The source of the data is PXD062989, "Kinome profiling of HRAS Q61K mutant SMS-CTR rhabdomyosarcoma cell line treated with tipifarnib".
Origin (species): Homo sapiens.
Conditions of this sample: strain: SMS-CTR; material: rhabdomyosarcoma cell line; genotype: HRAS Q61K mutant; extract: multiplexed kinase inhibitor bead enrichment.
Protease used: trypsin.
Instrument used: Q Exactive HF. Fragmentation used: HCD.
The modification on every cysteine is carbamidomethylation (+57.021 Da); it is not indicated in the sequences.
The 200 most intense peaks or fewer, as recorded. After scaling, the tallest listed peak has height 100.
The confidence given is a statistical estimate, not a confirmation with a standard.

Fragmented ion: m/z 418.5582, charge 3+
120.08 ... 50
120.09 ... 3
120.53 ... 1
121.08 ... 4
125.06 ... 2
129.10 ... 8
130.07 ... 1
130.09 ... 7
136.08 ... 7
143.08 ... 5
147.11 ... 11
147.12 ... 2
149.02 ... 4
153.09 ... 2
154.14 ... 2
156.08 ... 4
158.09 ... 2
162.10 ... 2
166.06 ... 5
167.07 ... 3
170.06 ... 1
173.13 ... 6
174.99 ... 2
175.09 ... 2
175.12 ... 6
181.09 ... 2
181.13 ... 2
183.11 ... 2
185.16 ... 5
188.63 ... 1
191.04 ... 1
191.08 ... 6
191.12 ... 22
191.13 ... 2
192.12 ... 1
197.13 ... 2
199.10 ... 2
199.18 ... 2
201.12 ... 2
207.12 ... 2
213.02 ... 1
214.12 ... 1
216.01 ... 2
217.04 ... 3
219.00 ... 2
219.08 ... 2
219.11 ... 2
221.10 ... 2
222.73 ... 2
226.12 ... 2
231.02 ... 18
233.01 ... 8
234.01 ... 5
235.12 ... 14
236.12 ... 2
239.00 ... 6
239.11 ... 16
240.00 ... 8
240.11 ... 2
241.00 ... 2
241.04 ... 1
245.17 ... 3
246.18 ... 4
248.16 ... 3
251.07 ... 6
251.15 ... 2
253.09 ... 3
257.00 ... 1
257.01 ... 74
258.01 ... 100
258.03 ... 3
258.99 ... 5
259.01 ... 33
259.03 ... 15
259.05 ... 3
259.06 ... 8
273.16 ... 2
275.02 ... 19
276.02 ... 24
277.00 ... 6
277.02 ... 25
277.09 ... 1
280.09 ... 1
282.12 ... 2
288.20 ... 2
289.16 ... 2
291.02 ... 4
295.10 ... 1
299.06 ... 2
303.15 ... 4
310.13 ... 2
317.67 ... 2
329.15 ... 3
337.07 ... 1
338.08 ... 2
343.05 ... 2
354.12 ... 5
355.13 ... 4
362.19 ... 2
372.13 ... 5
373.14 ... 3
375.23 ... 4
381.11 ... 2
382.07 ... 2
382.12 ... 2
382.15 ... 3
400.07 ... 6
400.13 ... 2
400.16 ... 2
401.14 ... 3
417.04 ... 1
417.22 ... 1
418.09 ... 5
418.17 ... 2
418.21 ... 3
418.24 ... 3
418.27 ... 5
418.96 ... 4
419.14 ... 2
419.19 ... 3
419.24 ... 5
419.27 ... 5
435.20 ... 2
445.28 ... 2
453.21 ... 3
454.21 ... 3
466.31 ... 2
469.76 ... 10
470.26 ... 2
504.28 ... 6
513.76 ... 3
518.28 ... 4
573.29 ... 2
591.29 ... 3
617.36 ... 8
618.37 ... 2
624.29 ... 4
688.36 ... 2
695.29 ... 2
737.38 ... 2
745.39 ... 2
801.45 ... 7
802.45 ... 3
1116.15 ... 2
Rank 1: AFPHLQDAQVK - 85%
Modified residues: none
Chemical formula: C57H88N16O16
Monoisotopic mass: 1252.6564 Da
Error: -2.9 ppm
Explained intensity: 17%
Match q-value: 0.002
Source protein: Exportin-1 (XPO1, O14980)
Position in protein: 985-995
Neutral mass: 1252.653 Da
Termini: one end was not made by the enzyme
Order not shown by the fragments: A1-F2, Q6-D7, A8-Q9
Peak identities: 147.11 is y1 +K | 246.18 is y2 +V | 445.28 is y4 +AQ | 688.36 is y6 +QD | 801.45 is y7 +L | 469.76 is y8^2+ +H | 518.28 is y9^2+ +P | 219.11 is b2 +AF | 129.10 is y1-H2O | 130.09 is y1-NH3 | 191.12 is a2 | 120.08 is imm(F) | 121.08 is imm(F) isotope | 192.12 is a2 isotope | 470.26 is y8^2+ isotope | 802.45 is y7 isotope